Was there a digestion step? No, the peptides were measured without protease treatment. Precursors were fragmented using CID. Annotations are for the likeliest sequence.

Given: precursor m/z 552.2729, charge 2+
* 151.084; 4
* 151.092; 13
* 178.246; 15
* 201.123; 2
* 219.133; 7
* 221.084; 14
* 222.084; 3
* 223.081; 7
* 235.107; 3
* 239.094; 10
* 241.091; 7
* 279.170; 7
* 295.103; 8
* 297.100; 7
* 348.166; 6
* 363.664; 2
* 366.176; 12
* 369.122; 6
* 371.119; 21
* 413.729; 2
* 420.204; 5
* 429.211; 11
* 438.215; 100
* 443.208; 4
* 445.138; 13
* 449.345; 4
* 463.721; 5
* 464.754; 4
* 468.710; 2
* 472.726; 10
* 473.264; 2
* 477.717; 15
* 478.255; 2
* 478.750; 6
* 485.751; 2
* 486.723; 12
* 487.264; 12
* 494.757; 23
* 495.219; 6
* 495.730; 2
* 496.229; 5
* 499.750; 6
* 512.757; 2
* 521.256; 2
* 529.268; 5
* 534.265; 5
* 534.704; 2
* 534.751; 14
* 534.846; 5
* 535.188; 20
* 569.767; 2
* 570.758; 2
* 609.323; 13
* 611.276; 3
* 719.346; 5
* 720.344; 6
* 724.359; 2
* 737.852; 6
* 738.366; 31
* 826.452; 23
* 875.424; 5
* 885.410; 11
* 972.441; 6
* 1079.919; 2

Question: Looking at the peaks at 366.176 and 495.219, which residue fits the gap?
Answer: Taking the difference yields 129.043, in agreement with glutamate (E), residue mass 129.043.

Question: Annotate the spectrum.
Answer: 219.133 = y2, 609.323 = y5, 738.366 = y6, 875.424 = y7, 438.215 = y7^2, 494.757 = y8^2, 366.176 = b3, 495.219 = b4, 885.410 = b7, 443.208 = b7^2, 972.441 = b8, 486.723 = b8^2, 429.211 = y7-H2O^2, 485.751 = y8-H2O^2, 348.166 = b3-H2O, 477.717 = b8-H2O^2, 201.123 = a2, 235.107 = int. FS

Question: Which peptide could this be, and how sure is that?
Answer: DLHEKDFSL, probability 0.99

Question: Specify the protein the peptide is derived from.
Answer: Protein mono-ADP-ribosyltransferase PARP4 (PARP4, Q9UKK3), residues 512 to 520.

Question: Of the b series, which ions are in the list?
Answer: b3, b4, b7 and b8.

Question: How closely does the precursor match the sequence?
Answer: We calculate m/z 552.2720, so the error is +1.6 ppm.